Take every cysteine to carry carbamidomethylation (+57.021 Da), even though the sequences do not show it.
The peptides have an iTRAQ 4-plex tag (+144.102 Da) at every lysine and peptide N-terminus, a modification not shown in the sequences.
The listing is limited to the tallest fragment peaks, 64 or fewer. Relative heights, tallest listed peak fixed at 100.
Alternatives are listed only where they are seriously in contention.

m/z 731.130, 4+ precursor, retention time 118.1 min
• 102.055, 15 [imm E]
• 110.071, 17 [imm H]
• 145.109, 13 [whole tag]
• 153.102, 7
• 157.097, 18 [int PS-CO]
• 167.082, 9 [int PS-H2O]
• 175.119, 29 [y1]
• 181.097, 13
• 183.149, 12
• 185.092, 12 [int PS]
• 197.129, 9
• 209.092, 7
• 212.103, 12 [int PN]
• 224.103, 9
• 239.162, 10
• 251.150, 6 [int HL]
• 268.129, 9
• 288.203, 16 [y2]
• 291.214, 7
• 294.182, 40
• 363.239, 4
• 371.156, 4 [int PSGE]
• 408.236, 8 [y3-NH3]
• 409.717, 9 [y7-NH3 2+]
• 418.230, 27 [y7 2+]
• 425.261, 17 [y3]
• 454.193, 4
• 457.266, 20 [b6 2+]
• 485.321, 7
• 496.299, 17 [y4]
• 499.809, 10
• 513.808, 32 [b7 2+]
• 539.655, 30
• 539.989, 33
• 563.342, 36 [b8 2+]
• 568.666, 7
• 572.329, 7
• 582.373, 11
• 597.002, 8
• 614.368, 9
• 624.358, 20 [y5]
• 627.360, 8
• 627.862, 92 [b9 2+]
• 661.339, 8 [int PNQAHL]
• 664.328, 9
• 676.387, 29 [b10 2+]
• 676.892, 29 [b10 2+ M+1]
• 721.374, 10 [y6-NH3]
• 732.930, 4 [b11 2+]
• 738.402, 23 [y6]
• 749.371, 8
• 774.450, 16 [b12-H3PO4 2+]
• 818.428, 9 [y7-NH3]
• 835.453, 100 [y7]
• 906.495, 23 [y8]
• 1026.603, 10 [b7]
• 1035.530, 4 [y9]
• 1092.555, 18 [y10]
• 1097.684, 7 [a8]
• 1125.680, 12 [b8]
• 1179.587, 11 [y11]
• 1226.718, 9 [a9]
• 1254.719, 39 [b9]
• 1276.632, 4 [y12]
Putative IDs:
1. LLQERELVEPLT(ph)PSGEAPNQAHLR (0.99)
Formula: C121[13C]3H206N36[15N]O42P
Cleavages seen: 18 of 23
Source protein: Epidermal growth factor receptor (Egfr, Q01279)
Residues: 684-707
Organism: Mus musculus
Measured neutral mass: 2920.491 Da
Stretches of unproven order: L1-E6

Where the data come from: This sample is of Mus musculus origin. The sample: material: primary astrocytes; extract: singly phosphorylated peptides; fraction: 2. The proteins were cleaved with trypsin. The data come from Q Exactive.